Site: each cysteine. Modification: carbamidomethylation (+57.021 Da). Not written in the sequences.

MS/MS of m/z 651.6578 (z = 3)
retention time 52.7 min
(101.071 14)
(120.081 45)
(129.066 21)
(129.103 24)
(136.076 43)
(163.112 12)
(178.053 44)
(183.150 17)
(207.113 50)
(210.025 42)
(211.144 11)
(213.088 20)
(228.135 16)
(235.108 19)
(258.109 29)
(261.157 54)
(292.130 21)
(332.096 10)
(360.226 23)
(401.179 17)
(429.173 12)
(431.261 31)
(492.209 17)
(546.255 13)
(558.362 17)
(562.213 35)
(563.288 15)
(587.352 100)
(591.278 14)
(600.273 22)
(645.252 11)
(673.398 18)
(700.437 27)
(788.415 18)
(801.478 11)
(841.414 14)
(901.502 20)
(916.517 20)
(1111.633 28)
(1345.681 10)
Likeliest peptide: AYGAEVPDSFDTLGVAVNK
Est. probability: 99%
Chemical formula: C87H133N21O30
Calculated monoisotopic mass: 1951.9527 Da
Matched intensity: 65%
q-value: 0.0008
Precursor neutral mass: 1951.952 Da
Order not shown by the fragments: A1-Y2, A4-E5, P7-F10, G14-V15, N18-K19
Identified fragments:
m/z 101.07: GA-CO internal
m/z 120.08: imm F
m/z 129.07: GA internal
m/z 129.10: y1-H2O
m/z 136.08: imm Y
m/z 207.11: a2
m/z 213.09: PD internal
m/z 228.14: GVA internal
m/z 235.11: b2
m/z 258.11: GAE internal
m/z 261.16: y2
m/z 292.13: b3
m/z 360.23: y3
m/z 431.26: y4
m/z 492.21: b5
m/z 562.21: PDSFD internal
m/z 587.35: y6
m/z 591.28: b6
m/z 700.44: y7
m/z 801.48: y8
m/z 916.52: y9
m/z 1345.68: y13-NH3

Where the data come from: Protein digestion was performed with trypsin. Spectra were recorded on Q Exactive using HCD fragmentation.